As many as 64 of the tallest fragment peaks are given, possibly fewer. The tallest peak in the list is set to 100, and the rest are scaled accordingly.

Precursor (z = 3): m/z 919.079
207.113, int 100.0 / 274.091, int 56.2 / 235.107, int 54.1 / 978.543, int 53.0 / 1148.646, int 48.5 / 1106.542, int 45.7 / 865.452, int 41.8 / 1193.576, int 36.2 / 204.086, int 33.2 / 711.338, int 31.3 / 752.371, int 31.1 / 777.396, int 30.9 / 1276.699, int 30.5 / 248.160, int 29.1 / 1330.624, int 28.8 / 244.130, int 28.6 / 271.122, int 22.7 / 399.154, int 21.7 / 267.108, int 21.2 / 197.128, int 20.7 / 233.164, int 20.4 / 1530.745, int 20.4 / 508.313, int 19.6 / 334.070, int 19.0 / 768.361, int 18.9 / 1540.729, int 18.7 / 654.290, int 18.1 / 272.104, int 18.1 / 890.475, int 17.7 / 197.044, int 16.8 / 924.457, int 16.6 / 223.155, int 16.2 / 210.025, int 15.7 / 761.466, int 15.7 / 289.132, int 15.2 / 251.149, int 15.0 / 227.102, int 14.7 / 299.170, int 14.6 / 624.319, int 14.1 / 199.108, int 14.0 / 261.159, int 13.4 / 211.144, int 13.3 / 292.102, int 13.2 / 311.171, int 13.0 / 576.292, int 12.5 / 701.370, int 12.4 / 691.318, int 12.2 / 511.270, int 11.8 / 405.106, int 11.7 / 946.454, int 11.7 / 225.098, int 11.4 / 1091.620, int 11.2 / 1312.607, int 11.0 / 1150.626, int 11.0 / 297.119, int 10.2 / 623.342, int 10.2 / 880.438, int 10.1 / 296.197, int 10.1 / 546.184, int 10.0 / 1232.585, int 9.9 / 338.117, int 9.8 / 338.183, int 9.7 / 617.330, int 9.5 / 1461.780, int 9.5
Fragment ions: 207.113 a2; 235.107 b2; 1106.542 y9; 1193.576 y10; 248.160 y2; 1330.624 y11; 1530.745 y13; 508.313 y4; 334.070 int(CDD); 299.170 int(GQL); 405.106 int(ACDD); 1312.607 y11-18; 623.342 y5; 880.438 y7; 338.117 b3; 338.183 int(SIH)
Call: YACDDMEGQLVSIHSPEEQDFLTK [strong]
Elemental formula: C118H179N29O43S2; Calculated mass: 2754.2153 Da; Bond coverage: 10 of 23; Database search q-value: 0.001; From protein: Low affinity immunoglobulin epsilon Fc receptor (FCER2, P06734); Protein positions: 189-212; Observed mass: 2754.215 Da

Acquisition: Organism: Homo sapiens. The peptides come from proteins digested with trypsin. Instrument: Q Exactive (fragmentation by HCD).